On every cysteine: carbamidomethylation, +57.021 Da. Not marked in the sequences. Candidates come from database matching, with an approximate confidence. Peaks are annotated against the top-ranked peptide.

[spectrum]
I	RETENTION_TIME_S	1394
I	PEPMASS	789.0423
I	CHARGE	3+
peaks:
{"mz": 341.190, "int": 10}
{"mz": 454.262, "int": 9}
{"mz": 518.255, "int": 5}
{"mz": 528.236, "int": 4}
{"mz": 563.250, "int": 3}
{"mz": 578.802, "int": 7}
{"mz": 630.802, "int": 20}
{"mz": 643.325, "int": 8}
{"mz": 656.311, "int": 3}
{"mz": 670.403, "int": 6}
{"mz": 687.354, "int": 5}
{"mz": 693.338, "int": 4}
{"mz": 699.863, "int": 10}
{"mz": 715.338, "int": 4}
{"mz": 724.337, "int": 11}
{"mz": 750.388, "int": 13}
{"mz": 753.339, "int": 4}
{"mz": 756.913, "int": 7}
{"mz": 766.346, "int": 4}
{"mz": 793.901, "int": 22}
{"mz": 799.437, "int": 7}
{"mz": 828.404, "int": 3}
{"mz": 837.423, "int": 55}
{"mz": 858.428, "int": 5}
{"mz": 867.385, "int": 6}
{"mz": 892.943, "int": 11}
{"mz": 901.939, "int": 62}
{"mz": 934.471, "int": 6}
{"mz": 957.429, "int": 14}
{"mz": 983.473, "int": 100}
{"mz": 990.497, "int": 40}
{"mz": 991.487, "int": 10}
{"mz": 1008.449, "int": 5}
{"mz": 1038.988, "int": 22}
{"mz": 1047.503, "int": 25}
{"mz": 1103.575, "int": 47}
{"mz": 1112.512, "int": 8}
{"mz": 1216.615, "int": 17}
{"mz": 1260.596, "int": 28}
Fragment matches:
y5: 670.403
y6 +E: 799.437
y9^2 +EID: 578.802
y10^2 +E: 643.325
y11^2 +I: 699.863
y12^2 +T: 750.388
y13^2 +S: 793.901
y14^2 +S: 837.423
y15^2 +E: 901.939
y16^2 +Y: 983.473
y17^2 +Q: 1047.503
b5: 563.250
y14-18^2: 828.404
y15-18^2: 892.943
y17-17^2: 1038.988
Peptide candidates:
1) AAEQYESSTIEEIDEPRLER, 99%
Modified residues: none
Formula: C99H157N27O40
Cleavages seen: 11 of 19
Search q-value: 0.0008
Observed mass: 2364.105 Da
Order not fixed by the main ion series: A1-E3, E12-D14, P16-R20

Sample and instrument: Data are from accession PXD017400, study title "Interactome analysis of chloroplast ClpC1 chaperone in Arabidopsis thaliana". The material is from Arabidopsis thaliana. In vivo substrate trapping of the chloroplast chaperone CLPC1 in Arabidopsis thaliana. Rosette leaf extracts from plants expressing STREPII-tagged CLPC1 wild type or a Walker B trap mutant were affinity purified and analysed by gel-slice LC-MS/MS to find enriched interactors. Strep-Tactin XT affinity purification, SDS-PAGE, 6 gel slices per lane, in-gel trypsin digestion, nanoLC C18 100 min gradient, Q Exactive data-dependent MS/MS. The sample: material: rosette leaf, StrepTactin affinity eluate. The peptides come from proteins digested with trypsin. MS/MS acquired on Q Exactive.